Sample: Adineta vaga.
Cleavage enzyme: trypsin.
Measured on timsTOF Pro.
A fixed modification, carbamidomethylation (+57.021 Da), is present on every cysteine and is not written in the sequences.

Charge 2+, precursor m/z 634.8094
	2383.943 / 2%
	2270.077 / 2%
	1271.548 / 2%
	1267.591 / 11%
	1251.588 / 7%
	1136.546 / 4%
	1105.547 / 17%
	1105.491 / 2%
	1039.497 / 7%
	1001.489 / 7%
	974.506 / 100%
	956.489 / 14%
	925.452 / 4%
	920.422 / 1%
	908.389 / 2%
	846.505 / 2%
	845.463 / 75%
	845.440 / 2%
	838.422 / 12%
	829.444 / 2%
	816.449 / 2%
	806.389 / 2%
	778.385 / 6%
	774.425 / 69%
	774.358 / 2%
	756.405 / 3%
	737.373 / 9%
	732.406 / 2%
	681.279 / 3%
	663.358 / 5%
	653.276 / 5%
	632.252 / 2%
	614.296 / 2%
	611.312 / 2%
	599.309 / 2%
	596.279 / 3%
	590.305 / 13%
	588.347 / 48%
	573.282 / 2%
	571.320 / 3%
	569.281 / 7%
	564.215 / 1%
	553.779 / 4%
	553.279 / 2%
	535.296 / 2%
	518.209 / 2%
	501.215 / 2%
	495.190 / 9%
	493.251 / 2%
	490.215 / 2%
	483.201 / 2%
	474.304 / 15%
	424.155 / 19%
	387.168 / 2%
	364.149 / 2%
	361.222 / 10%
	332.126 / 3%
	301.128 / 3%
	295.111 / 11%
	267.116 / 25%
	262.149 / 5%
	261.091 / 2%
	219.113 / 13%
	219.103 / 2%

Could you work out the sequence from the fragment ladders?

The precursor ion at m/z 634.8094 carries charge 2+, so its neutral mass is 1267.604 Da.

y series, read from the C-terminus, beginning at water plus a proton (19.018):
y2 262.149: +243.131 = a mass that would fit D + K, or R + S
y3 361.222: +99.073 = V
y4 474.304: +113.082 = L/I
y5 588.347: +114.043 = N
y6 774.425: +186.078 = W
y7 845.463: +71.038 = A
y8 974.506: +129.043 = E
y9 1105.547: +131.041 = M
Delta (MH+ - last y): 163.06 = Y

b ladder as read from the N-terminus, with a proton (1.007) as the base:
b2 295.111: +294.104 = a mass that would fit F + M(+15.99), or M + Y
b3 424.155: +129.044 = E
b4 495.190: +71.035 = A
b(n) 908.389: +413.199 = an unread stretch
Delta mass, final b ion to full peptide (MH+ minus water): 342.21 = an unread stretch

Result: YMEAWNLV[243.131], incomplete where a mass is shown. I and L are not distinguished.

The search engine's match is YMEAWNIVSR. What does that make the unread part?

SR weighs 243.133, for the gap of 243.131.
The whole peptide comes to 1267.602 Da, against 1267.604 measured.

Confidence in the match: 99%
Fragment matches:
y_8+ 974.506
y_7+ 845.463
y_6+ 774.425
y_5+ 588.347
a_2+ 267.116
b_3+ 424.155
y_9+ 1105.547
y_4+ 474.304
y_8-H2O+ 956.489
b_2+ 295.111
y_3+ 361.222
b_4+ 495.190
y_2+ 262.149
internal WN 301.128
y_5-NH3+ 571.320
internal MEA 332.126
y_9++ 553.279
b_7+ 908.389
internal EAW 387.168
internal MEAW 518.209
internal ME 261.091